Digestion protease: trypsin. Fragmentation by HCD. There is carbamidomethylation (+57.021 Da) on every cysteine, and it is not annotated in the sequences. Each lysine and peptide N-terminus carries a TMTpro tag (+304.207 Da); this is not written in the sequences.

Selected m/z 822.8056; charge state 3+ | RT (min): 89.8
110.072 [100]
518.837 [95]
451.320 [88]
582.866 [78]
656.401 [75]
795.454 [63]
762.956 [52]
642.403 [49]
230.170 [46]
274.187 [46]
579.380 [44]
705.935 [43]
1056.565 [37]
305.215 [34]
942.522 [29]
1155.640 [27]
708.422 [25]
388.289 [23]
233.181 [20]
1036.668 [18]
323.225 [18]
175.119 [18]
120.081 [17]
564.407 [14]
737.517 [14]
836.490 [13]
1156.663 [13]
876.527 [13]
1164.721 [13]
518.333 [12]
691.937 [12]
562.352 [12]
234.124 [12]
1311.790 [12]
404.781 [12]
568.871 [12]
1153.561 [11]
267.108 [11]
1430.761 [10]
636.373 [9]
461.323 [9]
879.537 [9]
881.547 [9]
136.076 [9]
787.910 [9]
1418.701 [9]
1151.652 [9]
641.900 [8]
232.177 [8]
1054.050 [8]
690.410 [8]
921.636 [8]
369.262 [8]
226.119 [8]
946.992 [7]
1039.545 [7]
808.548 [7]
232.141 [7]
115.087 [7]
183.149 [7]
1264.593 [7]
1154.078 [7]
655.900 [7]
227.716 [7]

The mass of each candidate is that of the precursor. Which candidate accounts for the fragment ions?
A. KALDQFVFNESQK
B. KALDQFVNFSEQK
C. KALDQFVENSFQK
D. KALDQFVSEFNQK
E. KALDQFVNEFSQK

Select B (KALDQFVNFSEQK).

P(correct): 0.90
Annotation: 518.837 is b4++; 451.320 is y1; 582.866 is b5++; 656.401 is b6++; 795.454 is y4; 762.956 is b8++; 579.380 is y2; 705.935 is b7++; 1056.565 is y6; 305.215 is intact tag; 942.522 is y5; 1155.640 is y7; 708.422 is y3; 1036.668 is b4; 120.081 is F immonium; 737.517 is b1; 836.490 is b9++; 1164.721 is b5; 562.352 is y2-NH3; 1311.790 is b6; 404.781 is b2++; 1430.761 is y9; 461.323 is b3++; 690.410 is y3-H2O; 921.636 is b3; 369.262 is b1++; 1039.545 is y6-NH3; 808.548 is b2